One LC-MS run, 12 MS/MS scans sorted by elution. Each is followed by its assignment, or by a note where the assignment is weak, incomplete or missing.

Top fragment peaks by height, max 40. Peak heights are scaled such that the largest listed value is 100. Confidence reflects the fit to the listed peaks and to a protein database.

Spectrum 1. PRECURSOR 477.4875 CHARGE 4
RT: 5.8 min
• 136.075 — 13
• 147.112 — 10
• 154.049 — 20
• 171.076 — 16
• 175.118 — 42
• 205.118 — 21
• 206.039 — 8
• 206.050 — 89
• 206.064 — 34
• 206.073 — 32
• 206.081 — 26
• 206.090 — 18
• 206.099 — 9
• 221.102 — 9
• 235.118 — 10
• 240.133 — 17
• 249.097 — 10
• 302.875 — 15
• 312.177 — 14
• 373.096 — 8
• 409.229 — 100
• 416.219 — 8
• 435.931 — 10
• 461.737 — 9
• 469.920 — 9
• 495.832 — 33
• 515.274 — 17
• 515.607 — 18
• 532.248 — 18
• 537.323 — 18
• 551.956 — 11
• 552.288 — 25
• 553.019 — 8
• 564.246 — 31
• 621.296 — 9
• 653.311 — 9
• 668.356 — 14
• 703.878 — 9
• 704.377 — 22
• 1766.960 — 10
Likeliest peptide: SM[Oxidation]QHASRPTDIEKPHR selected as M+1
Estimated probability: 0.98
Mods: oxidation on M2
Protein: Isoform 3 of Titin (Ttn, A2ASS6-3)
Precursor neutral mass: 1905.921 Da (M+1 peak)
Order taken from the database: S1-Q3, S6-D10, I11-E12
Identified fragments: {"175.12": "y1", "312.18": "y2", "409.23": "y3", "205.12": "y3^2", "537.32": "y4", "668.36": "y11^2", "703.88": "y12^2", "515.27": "y13^3", "564.25": "b10^2", "171.08": "b2-CH4SO", "515.61": "y13^3+i", "704.38": "y12^2+i"}

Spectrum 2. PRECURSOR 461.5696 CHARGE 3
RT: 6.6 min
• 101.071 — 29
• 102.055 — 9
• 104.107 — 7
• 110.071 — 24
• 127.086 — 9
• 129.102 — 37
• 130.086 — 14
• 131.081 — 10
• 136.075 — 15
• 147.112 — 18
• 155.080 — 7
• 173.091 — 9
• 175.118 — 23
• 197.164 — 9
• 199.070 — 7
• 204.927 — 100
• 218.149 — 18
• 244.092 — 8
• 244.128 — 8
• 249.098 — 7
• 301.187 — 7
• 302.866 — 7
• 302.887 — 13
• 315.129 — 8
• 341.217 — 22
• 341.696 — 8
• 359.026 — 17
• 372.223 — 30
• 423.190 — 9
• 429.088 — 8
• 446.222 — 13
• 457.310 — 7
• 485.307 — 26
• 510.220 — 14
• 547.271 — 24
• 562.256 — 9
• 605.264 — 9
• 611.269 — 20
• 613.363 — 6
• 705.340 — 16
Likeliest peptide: KTAALQSATSM[Oxidation]EK selected as M+1
Estimated probability: 0.99
Mods: oxidation on M11
Protein: Dystrophin (Dmd, P11531)
Precursor neutral mass: 1381.687 Da (M+1 peak)
Order taken from the database: K1-A3, S7-A8, M11-E12
Identified fragments: {"147.11": "y1", "423.19": "y3", "510.22": "y4", "611.27": "y5", "301.19": "b3", "372.22": "b4", "485.31": "b5", "613.36": "b6", "129.10": "y1-H2O", "130.09": "y1-NH3", "446.22": "y4-CH4SO", "547.27": "y5-CH4SO", "705.34": "y7-CH4SO", "341.70": "b7-H2O^2", "457.31": "a5", "244.13": "TAA internal", "101.07": "imm. Q", "102.06": "imm. E"}

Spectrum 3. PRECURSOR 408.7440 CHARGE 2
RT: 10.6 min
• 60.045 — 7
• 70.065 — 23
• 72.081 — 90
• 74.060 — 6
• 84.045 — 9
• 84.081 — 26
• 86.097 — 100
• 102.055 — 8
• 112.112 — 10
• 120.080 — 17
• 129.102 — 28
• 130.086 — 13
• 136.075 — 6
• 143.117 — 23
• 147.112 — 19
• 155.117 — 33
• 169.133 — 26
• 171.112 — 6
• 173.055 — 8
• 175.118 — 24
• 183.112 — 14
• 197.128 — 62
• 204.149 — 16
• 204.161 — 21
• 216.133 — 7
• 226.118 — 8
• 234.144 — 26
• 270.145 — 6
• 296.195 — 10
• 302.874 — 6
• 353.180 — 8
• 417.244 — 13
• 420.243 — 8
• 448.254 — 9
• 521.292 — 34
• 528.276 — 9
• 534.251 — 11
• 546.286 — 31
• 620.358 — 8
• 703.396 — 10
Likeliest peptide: [Delta:H(2)C(2)]-LGVTSVSK
Estimated probability: 0.60
Precursor neutral mass: 815.473 Da
Identified fragments: {"147.11": "y1", "234.14": "y2", "420.24": "y4", "521.29": "y5", "620.36": "y6", "197.13": "b2", "296.20": "b3", "129.10": "y1-H2O", "130.09": "y1-NH3", "216.13": "y2-H2O", "112.11": "a1", "169.13": "a2", "60.05": "imm. S", "72.08": "imm. V", "74.06": "imm. T", "84.08": "imm. K-NH3", "86.10": "imm. L/I"}

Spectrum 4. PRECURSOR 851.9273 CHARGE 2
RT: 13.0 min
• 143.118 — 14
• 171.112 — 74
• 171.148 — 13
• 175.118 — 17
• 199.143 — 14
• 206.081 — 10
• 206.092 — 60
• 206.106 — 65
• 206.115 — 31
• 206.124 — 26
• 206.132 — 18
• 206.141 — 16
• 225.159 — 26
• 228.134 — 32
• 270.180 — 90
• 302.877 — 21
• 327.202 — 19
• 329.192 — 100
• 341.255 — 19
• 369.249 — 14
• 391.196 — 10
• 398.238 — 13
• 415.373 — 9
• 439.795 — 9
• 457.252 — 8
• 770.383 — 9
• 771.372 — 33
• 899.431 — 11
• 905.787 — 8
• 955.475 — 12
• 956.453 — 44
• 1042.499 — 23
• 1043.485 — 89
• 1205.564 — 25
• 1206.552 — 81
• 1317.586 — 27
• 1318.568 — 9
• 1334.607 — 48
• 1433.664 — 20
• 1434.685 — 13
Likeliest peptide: VAVVQYSGQGQQ[Deamidated]QPGR
Estimated probability: 0.45
Competing matches: VAVVQYSGQGQ[Deamidated]QQPGR (confidence 0.40); VAVVQYSGQ[Deamidated]GQQQPGR (confidence 0.10)
Localization is not certain.
Protein: Collagen alpha-1(VI) chain (Col6a1, Q04857)
Precursor neutral mass: 1701.840 Da
Identified fragments for the leading candidate: {"175.12": "y1", "329.19": "y3", "457.25": "y4", "771.37": "y7", "899.43": "y8", "956.45": "y9", "1043.49": "y10", "1206.55": "y11", "1334.61": "y12", "1433.66": "y13", "171.11": "b2", "270.18": "b3", "369.25": "b4", "1317.59": "y12-NH3", "143.12": "a2", "341.26": "a4", "171.15": "VV-CO internal", "199.14": "VV internal", "228.13": "VQ internal", "327.20": "VVQ internal", "391.20": "VQY internal", "398.24": "AVVQ internal"}

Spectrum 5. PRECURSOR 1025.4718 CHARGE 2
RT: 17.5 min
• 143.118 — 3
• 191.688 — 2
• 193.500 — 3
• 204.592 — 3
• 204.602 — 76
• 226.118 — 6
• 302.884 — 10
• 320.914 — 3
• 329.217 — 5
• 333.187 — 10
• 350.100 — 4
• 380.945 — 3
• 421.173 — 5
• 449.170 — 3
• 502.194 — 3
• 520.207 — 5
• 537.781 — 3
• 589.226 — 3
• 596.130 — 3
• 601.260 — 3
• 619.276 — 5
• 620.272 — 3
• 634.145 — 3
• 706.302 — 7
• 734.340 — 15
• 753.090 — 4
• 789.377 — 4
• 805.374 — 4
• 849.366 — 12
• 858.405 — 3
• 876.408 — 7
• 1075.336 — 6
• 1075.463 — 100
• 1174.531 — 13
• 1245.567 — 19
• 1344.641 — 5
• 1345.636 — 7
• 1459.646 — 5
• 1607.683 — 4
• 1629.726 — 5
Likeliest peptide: VSGISM[Oxidation]DVAVPEN[Deamidated]TGQDSAR
Estimated probability: 0.90
Mods: oxidation on M6 and deamidation on N13
Protein: Basement membrane-specific heparan sulfate proteoglycan core protein (Hspg2, E9PZ16)
Precursor neutral mass: 2048.929 Da
Order taken from the database: V1-M6, P11-E12, T14-D17, S18-R20
Identified fragments: {"333.19": "y3", "734.34": "y7", "849.37": "y8", "1075.46": "y10", "1174.53": "y11", "1245.57": "y12", "1344.64": "y13", "1459.65": "y14", "706.30": "b7", "805.37": "b8", "876.41": "b9", "1629.73": "y16-CH4SO", "226.12": "b3-H2O", "858.41": "b9-H2O", "350.10": "SM[Oxidation]D internal", "449.17": "SM[Oxidation]DV internal", "1345.64": "y13+i"}

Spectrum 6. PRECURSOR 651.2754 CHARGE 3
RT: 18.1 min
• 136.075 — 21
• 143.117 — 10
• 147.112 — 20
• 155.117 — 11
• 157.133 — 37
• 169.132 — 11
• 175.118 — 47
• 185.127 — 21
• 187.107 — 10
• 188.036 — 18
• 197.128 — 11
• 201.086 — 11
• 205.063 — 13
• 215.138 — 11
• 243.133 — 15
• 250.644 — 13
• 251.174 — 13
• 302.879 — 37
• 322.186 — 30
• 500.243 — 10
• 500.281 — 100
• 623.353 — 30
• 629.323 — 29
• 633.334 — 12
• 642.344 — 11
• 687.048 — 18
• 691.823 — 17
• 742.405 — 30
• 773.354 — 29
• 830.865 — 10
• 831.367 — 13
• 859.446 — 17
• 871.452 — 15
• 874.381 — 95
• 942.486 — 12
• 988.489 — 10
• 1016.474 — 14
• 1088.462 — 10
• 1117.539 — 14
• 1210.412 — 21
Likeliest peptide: GM[Oxidation]SDYSETTAEIEPVER with a sodium ion in place of a proton (+21.982 Da) (unlocalised)
Estimated probability: 0.90
Protein: Titin (Ttn, A2ASS6)
Precursor neutral mass: 1950.804 Da
Identified fragments: {"175.12": "y1", "500.28": "y4", "250.64": "y4^2", "629.32": "y5", "742.41": "y6", "871.45": "y7", "942.49": "y8", "691.82": "y12^2", "773.35": "y13^2", "830.87": "y14^2", "874.38": "y15^2", "205.06": "b2", "1210.41": "b11", "169.13": "PV-CO internal", "197.13": "PV internal", "201.09": "AE internal", "215.14": "EI-CO internal", "243.13": "EI internal", "136.08": "imm. Y", "831.37": "y14^2+i"}

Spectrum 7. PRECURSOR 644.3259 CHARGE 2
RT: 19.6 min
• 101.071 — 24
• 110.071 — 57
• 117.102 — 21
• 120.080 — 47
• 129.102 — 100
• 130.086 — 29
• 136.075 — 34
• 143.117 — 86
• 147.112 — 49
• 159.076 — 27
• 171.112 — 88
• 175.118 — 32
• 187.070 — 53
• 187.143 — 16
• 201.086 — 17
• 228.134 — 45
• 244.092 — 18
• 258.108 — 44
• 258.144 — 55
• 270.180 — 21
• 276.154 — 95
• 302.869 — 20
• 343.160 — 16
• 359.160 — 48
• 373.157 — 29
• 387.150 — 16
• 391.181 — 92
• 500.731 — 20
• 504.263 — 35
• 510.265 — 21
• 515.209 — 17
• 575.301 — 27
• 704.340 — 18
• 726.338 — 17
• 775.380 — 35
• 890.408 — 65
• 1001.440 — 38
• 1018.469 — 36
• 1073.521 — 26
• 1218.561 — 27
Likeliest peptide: GLVQDAEAIN[Deamidated]EK
Estimated probability: 0.99
Mods: deamidation on N10
Protein: Laminin subunit alpha-2 (Lama2, Q60675)
Precursor neutral mass: 1286.637 Da
Order taken from the database: G1-L2
Identified fragments: {"147.11": "y1", "276.15": "y2", "391.18": "y3", "504.26": "y4", "575.30": "y5", "704.34": "y6", "775.38": "y7", "890.41": "y8", "1018.47": "y9", "171.11": "b2", "270.18": "b3", "129.10": "y1-H2O", "130.09": "y1-NH3", "258.14": "y2-H2O", "1001.44": "y9-NH3", "500.73": "y9-H2O^2", "143.12": "a2", "159.08": "DA-CO internal", "187.07": "DA internal", "201.09": "AE internal", "228.13": "VQ internal", "244.09": "QD internal", "343.16": "VQD internal", "387.15": "DAEA internal", "101.07": "imm. Q"}

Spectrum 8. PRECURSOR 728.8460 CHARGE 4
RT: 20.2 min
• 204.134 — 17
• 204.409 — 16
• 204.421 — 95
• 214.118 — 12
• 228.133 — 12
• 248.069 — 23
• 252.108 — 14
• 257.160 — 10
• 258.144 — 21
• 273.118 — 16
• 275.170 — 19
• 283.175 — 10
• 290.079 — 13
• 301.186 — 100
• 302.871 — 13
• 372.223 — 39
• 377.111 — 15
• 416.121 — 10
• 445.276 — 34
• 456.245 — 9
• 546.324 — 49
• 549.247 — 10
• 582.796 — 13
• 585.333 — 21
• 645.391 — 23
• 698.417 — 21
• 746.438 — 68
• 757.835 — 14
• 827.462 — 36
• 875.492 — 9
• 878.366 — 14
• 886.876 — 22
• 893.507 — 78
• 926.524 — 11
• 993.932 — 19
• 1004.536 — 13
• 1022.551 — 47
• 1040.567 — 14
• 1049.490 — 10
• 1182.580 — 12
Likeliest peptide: NHKEEM[Oxidation]SQLTGQN[Deamidated]SGDVNVEINVAPGK
Estimated probability: 0.30
Competing matches: NHKEEM[Oxidation]SQ[Deamidated]LTGQNSGDVNVEINVAPGK (confidence 0.20); NHKEEM[Oxidation]SQLTGQ[Deamidated]NSGDVNVEINVAPGK (confidence 0.20); NHKEEM[Oxidation]SQLTGQNSGDVNVEINVAPGK selected as M+1 (confidence 0.05)
Precursor neutral mass: 2911.355 Da
Identified fragments for the leading candidate: {"204.13": "y2", "301.19": "y3", "372.22": "y4", "585.33": "y6", "698.42": "y7", "827.46": "y8", "926.52": "y9", "1040.57": "y10", "252.11": "b2", "757.84": "b13^2", "993.93": "b18^2", "283.18": "y3-H2O", "1022.55": "y10-H2O", "1049.49": "b9-CH4SO", "878.37": "b16-H2O^2", "456.25": "NVEI internal"}

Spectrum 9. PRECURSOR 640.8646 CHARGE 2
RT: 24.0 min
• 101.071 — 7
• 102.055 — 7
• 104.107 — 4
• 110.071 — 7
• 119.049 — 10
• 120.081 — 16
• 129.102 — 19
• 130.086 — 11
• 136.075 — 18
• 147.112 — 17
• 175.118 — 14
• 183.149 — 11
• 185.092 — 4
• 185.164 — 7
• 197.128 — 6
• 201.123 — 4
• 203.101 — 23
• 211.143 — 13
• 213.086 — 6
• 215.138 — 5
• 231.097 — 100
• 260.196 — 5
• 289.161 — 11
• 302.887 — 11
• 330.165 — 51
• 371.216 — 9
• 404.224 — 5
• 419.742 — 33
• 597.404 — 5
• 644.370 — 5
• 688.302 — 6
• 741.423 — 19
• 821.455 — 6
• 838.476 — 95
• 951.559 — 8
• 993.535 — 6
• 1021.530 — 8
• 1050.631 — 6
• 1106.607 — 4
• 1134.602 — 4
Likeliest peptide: TEVIPPLVE[Methyl]NR
Estimated probability: 0.85
Mods: methylation on E9
Protein: Apolipoprotein B-100 (Apob, E9Q414)
Precursor neutral mass: 1279.715 Da
Order taken from the database: T1-E2, L7-E9
Identified fragments: {"175.12": "y1", "289.16": "y2", "644.37": "y5", "741.42": "y6", "371.22": "y6^2", "838.48": "y7", "419.74": "y7^2", "951.56": "y8", "1050.63": "y9", "231.10": "b2", "330.17": "b3", "1106.61": "b10", "821.46": "y7-NH3", "213.09": "b2-H2O", "203.10": "a2", "183.15": "IP-CO internal", "211.14": "IP internal", "102.06": "imm. E"}

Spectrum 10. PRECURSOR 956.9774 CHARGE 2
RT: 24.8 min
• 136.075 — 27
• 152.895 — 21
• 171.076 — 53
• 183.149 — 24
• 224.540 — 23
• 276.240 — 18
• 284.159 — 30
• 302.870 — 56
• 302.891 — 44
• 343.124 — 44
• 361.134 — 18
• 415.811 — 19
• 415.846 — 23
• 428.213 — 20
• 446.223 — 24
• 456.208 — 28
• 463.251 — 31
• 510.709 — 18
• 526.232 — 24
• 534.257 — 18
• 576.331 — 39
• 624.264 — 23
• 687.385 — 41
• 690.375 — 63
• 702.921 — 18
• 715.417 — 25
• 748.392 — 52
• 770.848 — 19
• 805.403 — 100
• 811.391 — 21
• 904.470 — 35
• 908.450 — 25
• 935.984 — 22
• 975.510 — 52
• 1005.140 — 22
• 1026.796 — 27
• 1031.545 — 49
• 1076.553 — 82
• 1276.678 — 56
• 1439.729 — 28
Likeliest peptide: SDTGLYSITAVN[Deamidated]NLGTASK
Estimated probability: 0.90
Competing matches: SDTGLYSITAVNN[Deamidated]LGTASK (confidence 0.05)
Localization is not certain.
Mods: deamidation on N12
Protein: Titin (Ttn, A2ASS6)
Precursor neutral mass: 1911.940 Da
Order taken from the database: S1-G4, S7-I8, G15-K19
Identified fragments for the leading candidate: {"463.25": "y5", "576.33": "y6", "690.38": "y7", "805.40": "y8", "904.47": "y9", "975.51": "y10", "1076.55": "y11", "1276.68": "y13", "1439.73": "y14", "361.13": "b4", "446.22": "y5-NH3", "343.12": "b4-H2O", "456.21": "b5-H2O", "136.08": "imm. Y"}

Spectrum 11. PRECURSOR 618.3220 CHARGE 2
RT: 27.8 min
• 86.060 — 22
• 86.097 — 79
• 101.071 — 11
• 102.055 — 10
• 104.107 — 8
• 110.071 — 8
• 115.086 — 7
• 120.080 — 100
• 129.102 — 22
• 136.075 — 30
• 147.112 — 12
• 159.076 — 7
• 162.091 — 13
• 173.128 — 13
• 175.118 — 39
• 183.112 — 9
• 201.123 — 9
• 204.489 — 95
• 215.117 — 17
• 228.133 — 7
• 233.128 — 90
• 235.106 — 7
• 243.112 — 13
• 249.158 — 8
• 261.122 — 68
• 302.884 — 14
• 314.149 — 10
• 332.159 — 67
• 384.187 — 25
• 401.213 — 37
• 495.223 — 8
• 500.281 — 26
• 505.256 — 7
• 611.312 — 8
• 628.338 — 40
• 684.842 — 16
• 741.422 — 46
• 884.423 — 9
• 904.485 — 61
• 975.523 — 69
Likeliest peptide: [Acetyl]-AFAYLQVPER
Estimated probability: 0.80
Precursor neutral mass: 1234.629 Da
Identified fragments: {"175.12": "y1", "401.21": "y3", "500.28": "y4", "628.34": "y5", "741.42": "y6", "904.49": "y7", "975.52": "y8", "261.12": "b2", "332.16": "b3", "495.22": "b4", "384.19": "y3-NH3", "611.31": "y5-NH3", "243.11": "b2-H2O", "314.15": "b3-H2O", "86.06": "a1", "233.13": "a2", "228.13": "QV internal", "235.11": "AY internal", "86.10": "imm. L/I", "101.07": "imm. Q", "102.06": "imm. E", "120.08": "imm. F", "136.08": "imm. Y"}

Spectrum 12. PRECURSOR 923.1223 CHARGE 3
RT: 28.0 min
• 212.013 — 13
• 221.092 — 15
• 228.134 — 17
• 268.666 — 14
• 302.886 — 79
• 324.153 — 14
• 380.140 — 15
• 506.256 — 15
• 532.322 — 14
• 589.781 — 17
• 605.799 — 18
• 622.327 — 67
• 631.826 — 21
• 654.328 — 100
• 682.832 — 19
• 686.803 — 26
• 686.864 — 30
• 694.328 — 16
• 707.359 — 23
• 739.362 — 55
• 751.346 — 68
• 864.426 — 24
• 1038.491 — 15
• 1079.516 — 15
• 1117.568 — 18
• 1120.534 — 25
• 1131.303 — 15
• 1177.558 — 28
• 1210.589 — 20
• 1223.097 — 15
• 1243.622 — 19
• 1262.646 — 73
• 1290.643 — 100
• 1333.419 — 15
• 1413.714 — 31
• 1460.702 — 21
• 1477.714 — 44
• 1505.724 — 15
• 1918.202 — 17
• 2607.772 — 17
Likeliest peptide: GPP[Oxidation]GRP[Oxidation]GLP[Oxidation]GADGLP[Oxidation]GPP[Oxidation]GTM[Oxidation]LM[Oxidation]LPFR
Estimated probability: 0.35
Precursor neutral mass: 2766.345 Da
Identified fragments: {"532.32": "y4", "1210.59": "y10", "605.80": "y10^2", "654.33": "y11^2", "682.83": "y12^2", "1477.71": "y13", "739.36": "y13^2", "1120.53": "b12", "1177.56": "b13", "1290.64": "b14", "1460.70": "b16", "864.43": "b19^2", "1079.52": "y9-H2O", "622.33": "y11-CH4SO^2", "1413.71": "y13-CH4SO", "707.36": "y13-CH4SO^2", "1262.65": "a14"}

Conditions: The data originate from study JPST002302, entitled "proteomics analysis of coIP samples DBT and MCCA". Organism: Mus musculus. Sample details: genotype: wild type; treatment: anti-MCCA antibody pull-down. The protease used was trypsin. Spectra from Q Exactive, fragmentation method HCD.